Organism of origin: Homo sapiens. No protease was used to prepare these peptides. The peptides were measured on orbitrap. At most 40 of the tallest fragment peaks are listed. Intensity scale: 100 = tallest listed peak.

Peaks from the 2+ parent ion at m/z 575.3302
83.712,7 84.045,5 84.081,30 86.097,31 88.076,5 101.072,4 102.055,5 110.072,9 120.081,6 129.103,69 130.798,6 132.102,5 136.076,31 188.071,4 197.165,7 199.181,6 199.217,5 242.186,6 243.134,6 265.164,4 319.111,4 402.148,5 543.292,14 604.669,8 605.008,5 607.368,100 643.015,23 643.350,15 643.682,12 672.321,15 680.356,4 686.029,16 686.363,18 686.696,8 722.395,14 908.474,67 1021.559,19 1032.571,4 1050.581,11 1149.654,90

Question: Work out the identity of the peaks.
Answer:
ion	m/z
immonium K-NH3	84.081
immonium L/I	86.097
immonium H	110.072
b2	242.186
b4	543.292
y5	607.368
y6	722.395
y7	908.474
y8	1021.559
b8	1032.571
parent	1149.654

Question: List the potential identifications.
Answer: KIWDPVHRV
Probability: 99%

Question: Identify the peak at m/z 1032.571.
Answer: m/z 1032.571 is identified as b8, representing the first 8 residues (KIWDPVHR), charge 1+.

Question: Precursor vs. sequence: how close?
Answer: Compared with the calculated m/z (575.3300), the error amounts to +0.3 ppm.

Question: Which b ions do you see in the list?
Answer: b2, b4 and b8.

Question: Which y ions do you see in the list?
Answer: y5, y6, y7 and y8.